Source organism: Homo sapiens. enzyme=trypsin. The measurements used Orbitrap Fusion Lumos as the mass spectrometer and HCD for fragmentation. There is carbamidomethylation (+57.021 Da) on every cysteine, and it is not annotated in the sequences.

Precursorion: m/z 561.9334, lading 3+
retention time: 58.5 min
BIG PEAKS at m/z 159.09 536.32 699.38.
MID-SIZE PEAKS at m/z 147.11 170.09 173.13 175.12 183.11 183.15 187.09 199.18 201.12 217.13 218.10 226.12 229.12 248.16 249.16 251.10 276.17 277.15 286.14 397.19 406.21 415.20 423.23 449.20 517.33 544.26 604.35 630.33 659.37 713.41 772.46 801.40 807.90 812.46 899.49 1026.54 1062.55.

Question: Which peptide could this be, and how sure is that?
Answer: NMSSMAYSLYLFTR [firm, 99%]

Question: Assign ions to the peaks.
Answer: y1+ 175.12; a2+ 218.10; y2+ 276.17; y3-NH3+ 406.21; y3+ 423.23; y4+ 536.32; y5+ 699.38; y6+ 812.46; y7+ 899.49; y8+ 1062.55

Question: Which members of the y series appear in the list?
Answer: y1, y2, y3, y4, y5, y6, y7 and y8.

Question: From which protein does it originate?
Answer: Alpha-catulin (CTNNAL1, Q9UBT7), residues 599 to 612.

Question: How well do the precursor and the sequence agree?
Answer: The computed m/z is 561.9338; the error is therefore -0.8 ppm.

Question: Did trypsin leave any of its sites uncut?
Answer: No site was missed.